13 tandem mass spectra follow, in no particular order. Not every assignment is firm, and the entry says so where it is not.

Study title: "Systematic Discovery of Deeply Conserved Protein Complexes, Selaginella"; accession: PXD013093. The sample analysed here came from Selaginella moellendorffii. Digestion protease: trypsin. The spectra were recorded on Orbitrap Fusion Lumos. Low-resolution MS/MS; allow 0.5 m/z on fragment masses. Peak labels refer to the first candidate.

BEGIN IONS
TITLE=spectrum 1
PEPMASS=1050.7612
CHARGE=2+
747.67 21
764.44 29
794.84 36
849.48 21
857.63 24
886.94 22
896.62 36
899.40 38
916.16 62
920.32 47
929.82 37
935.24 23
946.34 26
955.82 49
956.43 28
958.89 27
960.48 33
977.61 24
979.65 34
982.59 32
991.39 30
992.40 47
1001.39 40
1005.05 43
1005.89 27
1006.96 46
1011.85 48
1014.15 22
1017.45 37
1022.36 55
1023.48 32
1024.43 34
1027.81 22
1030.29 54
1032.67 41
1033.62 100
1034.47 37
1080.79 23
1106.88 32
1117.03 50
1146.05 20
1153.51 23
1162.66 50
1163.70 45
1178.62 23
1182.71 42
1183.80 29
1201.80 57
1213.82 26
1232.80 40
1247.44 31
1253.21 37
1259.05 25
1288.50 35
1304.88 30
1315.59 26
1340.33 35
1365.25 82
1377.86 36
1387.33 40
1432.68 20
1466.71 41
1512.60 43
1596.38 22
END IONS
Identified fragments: no ion series assigned
Peptide: none found

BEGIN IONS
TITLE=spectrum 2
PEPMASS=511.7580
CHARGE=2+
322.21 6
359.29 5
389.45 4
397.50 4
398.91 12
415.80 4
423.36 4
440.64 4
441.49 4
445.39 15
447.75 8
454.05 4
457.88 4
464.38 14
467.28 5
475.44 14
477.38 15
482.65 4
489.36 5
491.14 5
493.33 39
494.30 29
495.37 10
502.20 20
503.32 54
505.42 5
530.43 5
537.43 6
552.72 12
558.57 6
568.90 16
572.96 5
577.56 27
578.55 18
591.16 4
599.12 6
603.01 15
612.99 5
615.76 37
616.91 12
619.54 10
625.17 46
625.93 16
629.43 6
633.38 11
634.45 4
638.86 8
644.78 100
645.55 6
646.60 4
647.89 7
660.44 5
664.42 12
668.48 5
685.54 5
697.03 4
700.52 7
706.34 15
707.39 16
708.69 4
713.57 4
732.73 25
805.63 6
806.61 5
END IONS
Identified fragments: no ion series assigned
Peptide: no confident match

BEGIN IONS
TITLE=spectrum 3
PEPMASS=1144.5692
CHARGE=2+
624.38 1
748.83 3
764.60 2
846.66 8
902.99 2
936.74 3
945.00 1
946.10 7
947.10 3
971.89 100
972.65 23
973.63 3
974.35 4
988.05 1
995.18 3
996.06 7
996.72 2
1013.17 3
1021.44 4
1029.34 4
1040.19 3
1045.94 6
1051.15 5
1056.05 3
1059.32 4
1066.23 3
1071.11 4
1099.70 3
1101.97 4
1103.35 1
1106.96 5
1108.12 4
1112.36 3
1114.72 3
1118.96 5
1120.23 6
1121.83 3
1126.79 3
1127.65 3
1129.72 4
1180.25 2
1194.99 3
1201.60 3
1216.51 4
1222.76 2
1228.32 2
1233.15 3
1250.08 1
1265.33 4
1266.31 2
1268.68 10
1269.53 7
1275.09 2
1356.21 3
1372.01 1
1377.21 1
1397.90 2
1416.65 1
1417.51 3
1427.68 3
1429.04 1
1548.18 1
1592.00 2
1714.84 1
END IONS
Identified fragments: no ion series assigned
Peptide: not identified

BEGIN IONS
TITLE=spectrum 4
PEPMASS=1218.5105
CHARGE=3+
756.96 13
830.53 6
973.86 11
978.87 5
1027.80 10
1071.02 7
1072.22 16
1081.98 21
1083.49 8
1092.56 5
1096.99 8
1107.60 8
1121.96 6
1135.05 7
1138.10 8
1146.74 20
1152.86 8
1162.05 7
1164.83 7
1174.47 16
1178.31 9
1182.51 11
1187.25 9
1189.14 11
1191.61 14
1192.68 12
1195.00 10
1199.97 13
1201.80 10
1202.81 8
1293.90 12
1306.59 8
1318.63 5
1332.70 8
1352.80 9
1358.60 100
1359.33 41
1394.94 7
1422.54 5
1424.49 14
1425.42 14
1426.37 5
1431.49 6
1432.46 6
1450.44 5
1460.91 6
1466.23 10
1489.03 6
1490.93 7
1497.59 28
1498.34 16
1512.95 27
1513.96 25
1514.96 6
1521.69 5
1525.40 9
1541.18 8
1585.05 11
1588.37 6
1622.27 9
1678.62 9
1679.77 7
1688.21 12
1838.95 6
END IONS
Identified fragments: no ion series assigned
Peptide: no confident match

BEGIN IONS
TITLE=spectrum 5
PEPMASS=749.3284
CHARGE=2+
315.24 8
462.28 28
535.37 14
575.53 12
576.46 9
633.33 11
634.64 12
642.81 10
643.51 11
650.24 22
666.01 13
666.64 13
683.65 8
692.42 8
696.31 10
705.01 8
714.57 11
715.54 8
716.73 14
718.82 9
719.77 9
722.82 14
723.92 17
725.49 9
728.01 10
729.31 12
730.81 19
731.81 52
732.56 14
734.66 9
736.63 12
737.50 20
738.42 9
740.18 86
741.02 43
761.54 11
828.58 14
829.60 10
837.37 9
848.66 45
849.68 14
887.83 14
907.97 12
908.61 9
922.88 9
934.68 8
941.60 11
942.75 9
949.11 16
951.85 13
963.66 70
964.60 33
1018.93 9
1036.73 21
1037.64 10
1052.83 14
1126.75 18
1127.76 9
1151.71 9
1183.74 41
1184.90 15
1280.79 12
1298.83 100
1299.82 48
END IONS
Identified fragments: no ion series assigned
Peptide: unidentified

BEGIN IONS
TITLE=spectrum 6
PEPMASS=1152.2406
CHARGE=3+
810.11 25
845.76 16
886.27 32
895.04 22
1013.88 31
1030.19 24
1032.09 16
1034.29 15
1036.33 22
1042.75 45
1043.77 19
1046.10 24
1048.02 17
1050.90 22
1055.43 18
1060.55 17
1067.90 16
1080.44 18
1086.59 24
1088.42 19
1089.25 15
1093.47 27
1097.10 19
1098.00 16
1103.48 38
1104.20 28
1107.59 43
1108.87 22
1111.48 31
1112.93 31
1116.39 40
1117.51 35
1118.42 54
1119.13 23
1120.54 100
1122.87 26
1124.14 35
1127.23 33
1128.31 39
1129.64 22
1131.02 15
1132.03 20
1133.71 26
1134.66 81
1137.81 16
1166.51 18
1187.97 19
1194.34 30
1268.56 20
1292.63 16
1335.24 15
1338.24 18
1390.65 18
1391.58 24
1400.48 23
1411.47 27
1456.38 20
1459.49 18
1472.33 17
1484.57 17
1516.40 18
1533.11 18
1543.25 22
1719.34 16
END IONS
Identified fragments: no ion series assigned
Peptide: no reliable match

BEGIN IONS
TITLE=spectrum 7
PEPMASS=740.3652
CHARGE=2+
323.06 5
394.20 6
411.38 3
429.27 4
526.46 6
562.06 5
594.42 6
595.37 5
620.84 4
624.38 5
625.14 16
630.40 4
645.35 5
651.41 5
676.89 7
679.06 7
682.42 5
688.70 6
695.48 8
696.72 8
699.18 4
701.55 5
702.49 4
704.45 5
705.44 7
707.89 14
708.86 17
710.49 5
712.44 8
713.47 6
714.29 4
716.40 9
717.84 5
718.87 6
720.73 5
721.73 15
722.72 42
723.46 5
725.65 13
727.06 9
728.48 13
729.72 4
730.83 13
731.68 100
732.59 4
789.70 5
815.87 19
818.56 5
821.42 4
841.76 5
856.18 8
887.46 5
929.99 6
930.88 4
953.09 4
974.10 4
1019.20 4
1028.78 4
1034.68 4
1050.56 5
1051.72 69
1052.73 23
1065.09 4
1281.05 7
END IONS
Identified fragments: no ion series assigned
Peptide: not identified

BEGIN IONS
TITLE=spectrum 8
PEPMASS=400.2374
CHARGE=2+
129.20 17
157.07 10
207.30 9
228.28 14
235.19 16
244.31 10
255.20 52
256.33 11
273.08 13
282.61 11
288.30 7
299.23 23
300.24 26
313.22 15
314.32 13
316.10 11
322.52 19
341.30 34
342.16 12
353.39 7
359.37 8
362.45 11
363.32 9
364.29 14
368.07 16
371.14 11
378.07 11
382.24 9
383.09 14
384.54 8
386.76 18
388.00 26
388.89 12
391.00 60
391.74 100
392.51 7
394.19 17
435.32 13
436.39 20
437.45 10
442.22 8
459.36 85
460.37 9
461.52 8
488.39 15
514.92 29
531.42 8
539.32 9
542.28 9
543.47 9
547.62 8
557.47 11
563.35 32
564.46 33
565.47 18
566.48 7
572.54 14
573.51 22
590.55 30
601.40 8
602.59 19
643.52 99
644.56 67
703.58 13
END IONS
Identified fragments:
mz,ion
362.45,y3
459.36,y4
572.54,y5
643.52,y6
157.07,b2
228.28,b3
341.30,b4
539.32,b6
129.20,a2 or y1-18
391.00,precursor-18^2
460.37,y4 isotope
Peptide: GVALPTNK
Reliability: fair, 70%

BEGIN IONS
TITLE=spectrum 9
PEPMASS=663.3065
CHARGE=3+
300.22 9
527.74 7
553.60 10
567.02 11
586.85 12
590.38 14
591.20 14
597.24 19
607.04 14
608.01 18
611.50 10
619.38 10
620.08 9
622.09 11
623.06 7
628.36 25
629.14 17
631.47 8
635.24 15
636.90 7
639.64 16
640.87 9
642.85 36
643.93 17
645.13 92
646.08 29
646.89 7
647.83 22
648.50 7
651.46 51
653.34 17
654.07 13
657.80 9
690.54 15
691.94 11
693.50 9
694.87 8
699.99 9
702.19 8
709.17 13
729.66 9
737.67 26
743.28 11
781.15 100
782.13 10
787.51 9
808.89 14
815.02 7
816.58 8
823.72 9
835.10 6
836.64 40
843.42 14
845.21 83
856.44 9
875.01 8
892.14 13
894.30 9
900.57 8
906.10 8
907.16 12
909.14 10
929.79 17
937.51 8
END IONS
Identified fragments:
mz,ion
737.67,y12^2
781.15,y13^2
845.21,y14^2
909.14,y15^2
937.51,y16^2
300.22,b4
843.42,b9 or b16^2
Peptide: GGGQQSAEQQEAQEEQKR
Reliability: fair, 70%

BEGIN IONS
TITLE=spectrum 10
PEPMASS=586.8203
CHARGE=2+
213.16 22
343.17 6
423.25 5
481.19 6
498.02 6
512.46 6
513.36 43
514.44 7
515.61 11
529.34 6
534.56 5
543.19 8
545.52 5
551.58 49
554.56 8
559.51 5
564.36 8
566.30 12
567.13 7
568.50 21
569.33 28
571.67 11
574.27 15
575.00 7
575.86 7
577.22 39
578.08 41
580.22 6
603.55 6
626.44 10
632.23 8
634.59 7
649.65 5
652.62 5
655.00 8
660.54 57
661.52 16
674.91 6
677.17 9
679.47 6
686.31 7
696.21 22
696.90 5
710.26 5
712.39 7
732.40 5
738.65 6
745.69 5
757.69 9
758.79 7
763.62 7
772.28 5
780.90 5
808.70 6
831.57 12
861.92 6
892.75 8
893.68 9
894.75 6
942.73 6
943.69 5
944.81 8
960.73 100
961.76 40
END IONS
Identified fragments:
mz,ion
213.16,y2
513.36,y5
626.44,y6
660.54,b6
960.73,b9
529.34,b5-18
578.08,precursor-18^2
514.44,y5 isotope
661.52,b6 isotope
961.76,b9 isotope
Peptide: LAQSFISNVPP
Reliability: speculative, 30%

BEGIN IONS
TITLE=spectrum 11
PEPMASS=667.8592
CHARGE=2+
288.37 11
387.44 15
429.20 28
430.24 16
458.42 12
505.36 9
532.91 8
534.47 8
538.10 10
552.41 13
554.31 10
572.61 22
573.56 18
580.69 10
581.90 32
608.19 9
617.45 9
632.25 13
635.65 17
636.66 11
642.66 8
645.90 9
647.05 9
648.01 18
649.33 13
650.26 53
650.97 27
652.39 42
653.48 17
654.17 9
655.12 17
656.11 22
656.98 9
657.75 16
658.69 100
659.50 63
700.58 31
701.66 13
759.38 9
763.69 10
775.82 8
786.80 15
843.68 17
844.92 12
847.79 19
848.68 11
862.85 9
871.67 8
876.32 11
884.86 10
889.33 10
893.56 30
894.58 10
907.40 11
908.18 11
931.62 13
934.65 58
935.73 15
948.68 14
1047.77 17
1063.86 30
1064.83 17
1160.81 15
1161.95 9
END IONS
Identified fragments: no ion series assigned
Peptide: unidentified

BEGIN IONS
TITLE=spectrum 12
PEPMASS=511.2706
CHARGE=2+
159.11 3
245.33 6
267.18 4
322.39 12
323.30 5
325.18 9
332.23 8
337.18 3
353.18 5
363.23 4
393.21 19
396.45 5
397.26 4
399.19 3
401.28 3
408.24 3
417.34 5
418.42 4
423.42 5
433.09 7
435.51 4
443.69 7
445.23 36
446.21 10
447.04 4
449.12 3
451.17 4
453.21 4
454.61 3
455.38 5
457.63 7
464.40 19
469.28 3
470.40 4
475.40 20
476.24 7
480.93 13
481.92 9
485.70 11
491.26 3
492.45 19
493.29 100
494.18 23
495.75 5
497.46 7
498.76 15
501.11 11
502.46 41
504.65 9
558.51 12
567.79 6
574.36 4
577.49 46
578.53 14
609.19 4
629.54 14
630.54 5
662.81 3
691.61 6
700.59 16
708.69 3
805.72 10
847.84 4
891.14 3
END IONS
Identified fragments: no ion series assigned
Peptide: unassigned

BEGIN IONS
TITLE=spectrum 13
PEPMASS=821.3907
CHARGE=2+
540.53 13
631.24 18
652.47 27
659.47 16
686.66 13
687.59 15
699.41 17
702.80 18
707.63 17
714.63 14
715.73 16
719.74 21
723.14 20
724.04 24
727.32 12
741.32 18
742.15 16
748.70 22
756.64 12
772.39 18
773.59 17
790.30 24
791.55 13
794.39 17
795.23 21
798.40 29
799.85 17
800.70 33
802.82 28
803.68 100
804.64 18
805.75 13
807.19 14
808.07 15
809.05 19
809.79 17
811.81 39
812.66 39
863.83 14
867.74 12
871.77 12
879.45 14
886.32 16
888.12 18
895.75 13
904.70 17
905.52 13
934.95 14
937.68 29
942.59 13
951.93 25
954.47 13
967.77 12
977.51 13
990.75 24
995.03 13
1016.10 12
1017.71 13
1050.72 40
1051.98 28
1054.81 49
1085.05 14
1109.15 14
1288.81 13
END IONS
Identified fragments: no ion series assigned
Peptide: unknown